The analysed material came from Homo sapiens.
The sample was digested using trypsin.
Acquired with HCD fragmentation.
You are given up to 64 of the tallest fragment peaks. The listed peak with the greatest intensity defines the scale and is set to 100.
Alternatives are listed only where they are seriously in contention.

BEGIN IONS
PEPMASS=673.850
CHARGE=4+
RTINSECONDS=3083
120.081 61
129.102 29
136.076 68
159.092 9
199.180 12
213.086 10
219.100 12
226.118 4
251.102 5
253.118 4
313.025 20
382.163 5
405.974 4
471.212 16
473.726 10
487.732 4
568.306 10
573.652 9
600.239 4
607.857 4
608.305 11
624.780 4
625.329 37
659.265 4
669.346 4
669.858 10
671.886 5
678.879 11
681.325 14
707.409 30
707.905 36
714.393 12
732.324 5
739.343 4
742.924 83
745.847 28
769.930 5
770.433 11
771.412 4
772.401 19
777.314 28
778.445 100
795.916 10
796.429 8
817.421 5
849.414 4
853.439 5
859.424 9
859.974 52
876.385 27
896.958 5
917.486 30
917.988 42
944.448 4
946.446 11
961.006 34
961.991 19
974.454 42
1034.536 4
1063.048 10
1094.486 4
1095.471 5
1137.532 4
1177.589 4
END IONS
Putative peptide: KNPDLGFSDYAAAQLRQYHRLTK (confidence 90%)
Mods: none | Monoisotopic mass: 2691.3881 Da | Taxon: Homo sapiens
What each peak is: 607.857 y9++, 671.886 y10++ +Q, 707.409 y11++ +A, 742.924 y12++ +A, 778.445 y13++ +A, 859.974 y14++ +Y, 573.652 y14+++, 917.486 y15++ +D, 961.006 y16++ +S, 1034.536 y17++ +F, 1063.048 y18++ +G, 817.421 y21+++ +PDL, 568.306 b5, 625.329 b6 +G, 772.401 b7 +F, 859.424 b8 +S, 974.454 b9 +D, 487.732 b9++, 129.102 y1-H2O, 769.930 y13-NH3++, 226.118 b2-NH3, 608.305 b6-NH3, 669.346 prec-H2O++++, 213.086 int(PD), 120.081 imm. F, 136.076 imm. Y, 707.905 y11++ 13C, 917.988 y15++ 13C